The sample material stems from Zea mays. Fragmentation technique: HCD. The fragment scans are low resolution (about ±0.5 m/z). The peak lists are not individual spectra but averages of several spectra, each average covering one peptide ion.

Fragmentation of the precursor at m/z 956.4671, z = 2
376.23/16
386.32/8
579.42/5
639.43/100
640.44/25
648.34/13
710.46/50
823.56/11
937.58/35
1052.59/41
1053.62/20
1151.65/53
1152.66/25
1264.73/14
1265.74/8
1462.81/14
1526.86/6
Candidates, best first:
  SGQLM[Oxidation]DIVDNIAPGFYR, very strong, 99%
Mods: oxidation on M5
Chemical formula: C84H130N22O27S
Monoisotopic mass: 1910.9196 Da
Explained intensity: 92%
Stretches of unproven order: S1-L4, M5-D6, P13-R17
Identified fragments: y5 at 639.43, y6 at 710.46, y7 at 823.56, y8 at 937.58, y9 at 1052.59, y10 at 1151.65, y11 at 1264.73, y13 at 1526.86, b4 at 386.32, b6 at 648.34, y5 isotope at 640.44, y9 isotope at 1053.62, y10 isotope at 1152.66, y11 isotope at 1265.74